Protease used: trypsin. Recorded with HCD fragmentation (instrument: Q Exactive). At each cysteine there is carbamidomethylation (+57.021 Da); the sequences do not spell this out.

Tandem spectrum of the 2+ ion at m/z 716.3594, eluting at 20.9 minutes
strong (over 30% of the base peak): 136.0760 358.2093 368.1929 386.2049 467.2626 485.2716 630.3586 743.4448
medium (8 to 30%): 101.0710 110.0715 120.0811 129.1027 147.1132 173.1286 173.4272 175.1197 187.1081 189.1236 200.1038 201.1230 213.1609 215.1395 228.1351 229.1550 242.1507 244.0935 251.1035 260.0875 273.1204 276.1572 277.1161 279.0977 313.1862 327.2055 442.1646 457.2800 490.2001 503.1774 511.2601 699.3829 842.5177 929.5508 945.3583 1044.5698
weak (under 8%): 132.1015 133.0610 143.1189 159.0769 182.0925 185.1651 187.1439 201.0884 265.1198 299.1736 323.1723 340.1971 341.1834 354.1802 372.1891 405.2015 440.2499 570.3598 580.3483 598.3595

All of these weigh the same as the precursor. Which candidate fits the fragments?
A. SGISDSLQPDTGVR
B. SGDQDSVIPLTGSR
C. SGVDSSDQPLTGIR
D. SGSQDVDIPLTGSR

It is B, SGDQDSVIPLTGSR. Ion types: b and y; matched: 1 for A, 8 for B, 1 for C and 3 for D.

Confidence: near certain
Fragment annotation: 630.3586 is y6; 743.4448 is y7; 929.5508 is y9; 175.1197 is y1; 842.5177 is y8; 1044.5698 is y10; 260.0875 is b3; 101.0710 is imm(Q); 503.1774 is b5